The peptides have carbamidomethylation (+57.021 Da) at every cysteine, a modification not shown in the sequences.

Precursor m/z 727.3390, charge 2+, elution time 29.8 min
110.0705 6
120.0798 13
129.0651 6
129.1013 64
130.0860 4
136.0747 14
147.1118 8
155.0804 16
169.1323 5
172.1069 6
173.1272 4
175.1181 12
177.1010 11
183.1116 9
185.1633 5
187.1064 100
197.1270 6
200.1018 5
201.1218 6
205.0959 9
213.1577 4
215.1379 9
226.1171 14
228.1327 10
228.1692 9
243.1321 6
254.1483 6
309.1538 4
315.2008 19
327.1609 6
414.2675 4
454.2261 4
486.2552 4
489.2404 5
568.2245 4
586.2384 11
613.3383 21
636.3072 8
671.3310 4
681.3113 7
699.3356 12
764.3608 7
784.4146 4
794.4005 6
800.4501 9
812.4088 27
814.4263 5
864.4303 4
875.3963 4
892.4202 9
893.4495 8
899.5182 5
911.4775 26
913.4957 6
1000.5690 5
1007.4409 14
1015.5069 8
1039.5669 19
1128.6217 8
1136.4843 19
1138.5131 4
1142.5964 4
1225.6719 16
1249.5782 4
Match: GFIEDQQFNAER
Confidence: firm, 99%
Error: +0.1 ppm | Bond coverage: 8 of 11 | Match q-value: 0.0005 | Neutral mass: 1452.663 Da | Termini: one end was not made by the enzyme | Stretches of unproven order: G1-F2, N9-E11
Fragment matches: {"y1": 175.1181, "y4": 489.2404, "y5": 636.3072, "y6": 764.3608, "y7": 892.4202, "y8": 1007.4409, "y9": 1136.4843, "y10": 1249.5782, "b2": 205.0959, "y7-17": 875.3963, "a2": 177.1010, "imm F": 120.0798}

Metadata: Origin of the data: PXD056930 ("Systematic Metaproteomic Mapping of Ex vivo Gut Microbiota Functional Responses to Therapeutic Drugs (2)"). Sample details: organism: human gut metagenome; material: feces (ex vivo cultured gut microbiota). Digestion enzyme: trypsin. Instrument = Orbitrap Exploris 480; fragmentation = HCD.